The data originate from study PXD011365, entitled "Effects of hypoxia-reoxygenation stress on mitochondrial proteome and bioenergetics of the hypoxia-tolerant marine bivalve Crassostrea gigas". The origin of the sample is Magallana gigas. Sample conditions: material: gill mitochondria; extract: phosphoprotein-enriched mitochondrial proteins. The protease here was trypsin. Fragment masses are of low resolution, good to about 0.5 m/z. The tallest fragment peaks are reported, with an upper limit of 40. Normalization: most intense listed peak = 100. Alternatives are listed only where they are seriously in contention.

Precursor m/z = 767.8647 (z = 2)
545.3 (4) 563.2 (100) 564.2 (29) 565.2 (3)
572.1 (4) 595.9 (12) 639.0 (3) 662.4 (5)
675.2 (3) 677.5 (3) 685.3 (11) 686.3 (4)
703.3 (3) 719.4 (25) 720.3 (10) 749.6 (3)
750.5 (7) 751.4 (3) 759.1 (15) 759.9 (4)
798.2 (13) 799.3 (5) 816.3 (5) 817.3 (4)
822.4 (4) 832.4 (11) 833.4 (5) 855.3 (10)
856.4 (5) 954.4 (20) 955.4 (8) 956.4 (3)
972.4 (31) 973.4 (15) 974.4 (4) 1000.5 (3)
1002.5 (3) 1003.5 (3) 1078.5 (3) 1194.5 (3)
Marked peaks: 563.2 = y5; 662.4 = y6 +V; 719.4 = y7 +G; 832.4 = y8 +L; 1002.5 = y10 +GL; 816.3 = b8; 972.4 = b10 +GV; 545.3 = y5-H2O; 572.1 = b6-H2O; 685.3 = b7-H2O; 798.2 = b8-H2O; 855.3 = b9-H2O; 954.4 = b10-H2O; 675.2 = a7; 759.1 = precursor-H2O++; 564.2 = y5 13C; 686.3 = b7-H2O 13C; 720.3 = y7 13C; 799.3 = b8-H2O 13C; 833.4 = y8 13C; 856.4 = b9-H2O 13C; 955.4 = b10-H2O 13C; 973.4 = b10 13C
Candidate: EEGGC[Carbamidomethyl]GLLGVPFDGK 0.90
Modifications: carbamidomethylation on C5
Precursor error: +1.0 ppm
Share of listed intensity explained: 83%
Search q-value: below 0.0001
Neutral mass: 1533.715 Da
Residues whose order the peaks leave open: E1-C5, G6-L7, P11-K15